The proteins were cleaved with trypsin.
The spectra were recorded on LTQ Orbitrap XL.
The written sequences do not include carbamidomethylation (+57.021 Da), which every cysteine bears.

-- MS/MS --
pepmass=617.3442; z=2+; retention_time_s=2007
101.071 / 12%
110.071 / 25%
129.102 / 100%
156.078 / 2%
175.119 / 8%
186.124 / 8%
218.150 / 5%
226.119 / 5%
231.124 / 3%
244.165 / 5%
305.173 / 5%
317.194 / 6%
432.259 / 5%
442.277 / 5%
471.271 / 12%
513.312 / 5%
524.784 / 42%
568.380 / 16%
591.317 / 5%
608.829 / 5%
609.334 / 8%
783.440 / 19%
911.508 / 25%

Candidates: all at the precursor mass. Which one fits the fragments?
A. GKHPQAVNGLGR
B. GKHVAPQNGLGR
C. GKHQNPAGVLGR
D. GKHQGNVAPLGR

Option D. Count the b and y ions that match: 4 for A, 4 for B, 5 for C and 7 for D.

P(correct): 99%
Interpreted peaks:
Q immonium	101.071
H immonium	110.071
y1	175.119
b2	186.124
b3-18	305.173
y4	442.277
y5	513.312
y10^2+	524.784
precursor-17^2+	608.829
precursor-17^2+ M+1	609.334
y8	783.440
y9	911.508